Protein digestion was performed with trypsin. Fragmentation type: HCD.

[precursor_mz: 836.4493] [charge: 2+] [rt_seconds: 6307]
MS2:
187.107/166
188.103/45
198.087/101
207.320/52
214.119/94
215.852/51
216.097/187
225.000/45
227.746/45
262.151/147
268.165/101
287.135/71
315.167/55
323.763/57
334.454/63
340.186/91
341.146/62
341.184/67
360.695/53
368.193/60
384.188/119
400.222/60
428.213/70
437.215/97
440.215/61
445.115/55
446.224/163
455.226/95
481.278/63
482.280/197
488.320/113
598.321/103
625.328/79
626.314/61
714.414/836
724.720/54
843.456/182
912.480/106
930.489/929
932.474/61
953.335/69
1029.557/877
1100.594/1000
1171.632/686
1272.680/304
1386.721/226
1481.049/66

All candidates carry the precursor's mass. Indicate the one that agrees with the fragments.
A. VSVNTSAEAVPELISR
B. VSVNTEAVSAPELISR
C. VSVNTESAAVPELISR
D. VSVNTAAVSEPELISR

VSVNTAAVSEPELISR, candidate D.

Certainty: 0.99
Identified fragments:
262.151  y2
488.320  y4
714.414  y6
843.456  y7
930.489  y8
1029.557  y9
1100.594  y10
1171.632  y11
1272.680  y12
1386.721  y13
187.107  b2
400.222  b4
912.480  y8-H2O
268.165  b3-H2O
625.328  b7-H2O
626.314  b7-NH3
188.103  int. NT-CO
198.087  int. NT-H2O
214.119  int. VN
216.097  int. NT
287.135  int. NTA
315.167  int. VNT
340.186  int. PEL